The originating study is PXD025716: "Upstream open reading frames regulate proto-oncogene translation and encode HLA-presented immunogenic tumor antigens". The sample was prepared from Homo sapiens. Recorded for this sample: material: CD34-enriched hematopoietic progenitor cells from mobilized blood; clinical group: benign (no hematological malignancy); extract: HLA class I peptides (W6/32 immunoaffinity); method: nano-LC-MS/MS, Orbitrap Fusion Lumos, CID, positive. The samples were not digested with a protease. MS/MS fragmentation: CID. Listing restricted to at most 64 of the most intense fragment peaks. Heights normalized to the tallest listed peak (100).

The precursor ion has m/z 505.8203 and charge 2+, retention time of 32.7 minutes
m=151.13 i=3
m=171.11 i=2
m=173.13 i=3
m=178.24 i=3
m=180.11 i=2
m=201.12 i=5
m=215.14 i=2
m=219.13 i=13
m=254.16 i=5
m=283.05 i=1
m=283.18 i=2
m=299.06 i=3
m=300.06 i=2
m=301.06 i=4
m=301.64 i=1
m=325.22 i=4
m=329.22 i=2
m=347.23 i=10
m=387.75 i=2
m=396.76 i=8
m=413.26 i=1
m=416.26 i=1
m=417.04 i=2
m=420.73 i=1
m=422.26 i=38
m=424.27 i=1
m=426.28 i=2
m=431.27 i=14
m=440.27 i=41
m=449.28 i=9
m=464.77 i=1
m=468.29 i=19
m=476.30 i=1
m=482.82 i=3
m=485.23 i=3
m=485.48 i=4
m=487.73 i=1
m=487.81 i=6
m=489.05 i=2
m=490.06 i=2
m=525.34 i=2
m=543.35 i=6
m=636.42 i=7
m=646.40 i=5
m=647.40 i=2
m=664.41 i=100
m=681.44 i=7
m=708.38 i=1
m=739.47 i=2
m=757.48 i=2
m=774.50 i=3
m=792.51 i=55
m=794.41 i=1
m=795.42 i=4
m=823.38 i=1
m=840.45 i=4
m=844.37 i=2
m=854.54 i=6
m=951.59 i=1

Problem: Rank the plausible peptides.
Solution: RPTLPVKSL
Confidence: 0.99
Close rivals: nothing close

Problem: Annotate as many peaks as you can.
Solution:
| m/z | ion |
|---|---|
| 219.13 | y2 |
| 347.23 | y3 |
| 543.35 | y5 |
| 757.48 | y7 |
| 854.54 | y8 |
| 254.16 | b2 |
| 468.29 | b4 |
| 283.18 | b5^2+ |
| 664.41 | b6 |
| 792.51 | b7 |
| 396.76 | b7^2+ |
| 440.27 | b8^2+ |
| 201.12 | y2-H2O |
| 329.22 | y3-H2O |
| 215.14 | y4-NH3^2+ |
| 525.34 | y5-H2O |
| 739.47 | y7-H2O |
| 646.40 | b6-H2O |
| 774.50 | b7-H2O |
| 387.75 | b7-H2O^2+ |
| 431.27 | b8-H2O^2+ |
| 636.42 | a6 |
| 325.22 | internal-PVK |